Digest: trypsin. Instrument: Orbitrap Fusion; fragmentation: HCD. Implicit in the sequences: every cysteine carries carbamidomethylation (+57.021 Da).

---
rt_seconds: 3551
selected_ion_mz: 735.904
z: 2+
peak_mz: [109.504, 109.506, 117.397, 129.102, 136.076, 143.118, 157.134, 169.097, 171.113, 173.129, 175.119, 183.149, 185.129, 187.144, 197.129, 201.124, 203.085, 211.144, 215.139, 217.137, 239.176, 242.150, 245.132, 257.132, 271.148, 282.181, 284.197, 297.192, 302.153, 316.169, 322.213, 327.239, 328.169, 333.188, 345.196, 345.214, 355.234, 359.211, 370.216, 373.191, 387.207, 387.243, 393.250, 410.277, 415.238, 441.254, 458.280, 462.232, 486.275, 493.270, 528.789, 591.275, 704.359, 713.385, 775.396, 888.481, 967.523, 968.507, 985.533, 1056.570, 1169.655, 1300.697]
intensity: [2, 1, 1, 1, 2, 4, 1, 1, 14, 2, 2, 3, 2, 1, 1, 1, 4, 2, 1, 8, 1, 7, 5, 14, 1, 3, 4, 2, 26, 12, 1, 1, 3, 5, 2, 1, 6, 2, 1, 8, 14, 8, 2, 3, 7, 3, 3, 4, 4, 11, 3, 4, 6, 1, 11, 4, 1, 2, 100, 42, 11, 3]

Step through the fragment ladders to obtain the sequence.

Given a precursor m/z of 735.904 and a charge of 2+, the neutral mass equals 1469.793 Da.

y series, C-terminal residue first, counted from water plus a proton (19.018):
y1 175.119: +156.101 = R
y3 333.188: +158.069 = a mass that would fit A + S, or G + T
y4 462.232: +129.044 = E
y5 591.275: +129.043 = E
y6 704.359: +113.084 = L/I
y7 775.396: +71.037 = A
y8 888.481: +113.085 = L/I
y9 985.533: +97.052 = P
y10 1056.570: +71.037 = A
y11 1169.655: +113.085 = L/I
y12 1300.697: +131.042 = M
Taking the last y ion from MH+ leaves 170.10 = a mass that would fit A + V, or G + L/I

Stepping through the b ions from the N-terminus, beginning from a proton (1.007):
b2 171.113: +170.106 = a mass that would fit A + V, or G + L/I
b3 302.153: +131.040 = M
b4 415.238: +113.085 = L/I
b5 486.275: +71.037 = A

Result: [170.106]MLAPLALEE[158.069]R, incomplete where a mass is shown. Leu and Ile weigh the same, so both are written L.

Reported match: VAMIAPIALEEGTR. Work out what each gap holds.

Gap 170.106 -> VA (170.106)
Gap 158.069 -> GT (158.069)
The whole peptide comes to 1469.791 Da, against 1469.793 measured.

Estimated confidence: 99%
Peak annotations: 143.118 a2 | 157.134 int(IA-28) | 169.097 int(AP) | 171.113 b2 | 175.119 y1 | 183.149 int(PI-28) | 185.129 int(IA) | 203.085 int(AM) | 211.144 int(PI) | 217.137 int(MI-28) | 245.132 int(MI) | 282.181 int(IAP) | 302.153 b3 | 316.169 int(AMI) | 333.188 y3 | 387.207 int(AMIA) | 387.243 a4 | 415.238 b4 | 458.280 a5 | 462.232 y4 | 486.275 b5 | 493.270 y9(2+) | 528.789 y10(2+) | 591.275 y5 | 704.359 y6 | 775.396 y7 | 888.481 y8 | 967.523 y9-18 | 968.507 y9-17 | 985.533 y9 | 1056.570 y10 | 1169.655 y11 | 1300.697 y12